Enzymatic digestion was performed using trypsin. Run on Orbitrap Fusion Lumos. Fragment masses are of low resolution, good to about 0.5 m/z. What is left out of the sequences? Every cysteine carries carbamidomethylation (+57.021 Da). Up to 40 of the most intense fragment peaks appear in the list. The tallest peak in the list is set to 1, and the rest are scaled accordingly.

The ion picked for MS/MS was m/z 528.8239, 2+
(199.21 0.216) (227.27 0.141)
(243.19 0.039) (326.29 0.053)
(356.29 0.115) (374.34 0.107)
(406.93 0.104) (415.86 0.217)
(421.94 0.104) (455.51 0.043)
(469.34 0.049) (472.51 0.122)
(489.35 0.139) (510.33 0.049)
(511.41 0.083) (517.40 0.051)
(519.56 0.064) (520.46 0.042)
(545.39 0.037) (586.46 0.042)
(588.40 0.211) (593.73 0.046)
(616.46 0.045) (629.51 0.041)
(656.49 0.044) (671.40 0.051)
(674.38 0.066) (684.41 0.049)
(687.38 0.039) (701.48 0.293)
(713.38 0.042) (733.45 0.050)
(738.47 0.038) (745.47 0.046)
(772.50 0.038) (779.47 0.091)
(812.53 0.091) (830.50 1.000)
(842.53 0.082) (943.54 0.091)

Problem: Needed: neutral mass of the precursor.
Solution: Neutral mass = 2 × (m/z − 1.00728) = 1055.633 Da.

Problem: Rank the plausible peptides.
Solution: LIELVDARK
ID confidence: confident, 99%
Could also be: none close

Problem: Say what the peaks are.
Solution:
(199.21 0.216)[a2+] (227.27 0.141)[b2+]
(243.19 0.039)[?] (326.29 0.053)[?]
(356.29 0.115)[b3+] (374.34 0.107)[y3+]
(406.93 0.104)[y7-H2O++] (415.86 0.217)[y7++]
(421.94 0.104)[?] (455.51 0.043)[?]
(469.34 0.049)[b4+] (472.51 0.122)[y8++]
(489.35 0.139)[y4+] (510.33 0.049)[?]
(511.41 0.083)[?] (517.40 0.051)[?]
(519.56 0.064)[?] (520.46 0.042)[?]
(545.39 0.037)[?] (586.46 0.042)[?]
(588.40 0.211)[y5+] (593.73 0.046)[?]
(616.46 0.045)[?] (629.51 0.041)[?]
(656.49 0.044)[?] (671.40 0.051)[?]
(674.38 0.066)[?] (684.41 0.049)[y6-NH3+]
(687.38 0.039)[?] (701.48 0.293)[y6+]
(713.38 0.042)[?] (733.45 0.050)[?]
(738.47 0.038)[?] (745.47 0.046)[?]
(772.50 0.038)[?] (779.47 0.091)[?]
(812.53 0.091)[y7-H2O+] (830.50 1.000)[y7+]
(842.53 0.082)[?] (943.54 0.091)[y8+]

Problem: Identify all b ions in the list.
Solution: b2, b3 and b4.

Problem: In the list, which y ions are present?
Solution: y3, y4, y5, y6, y7 and y8.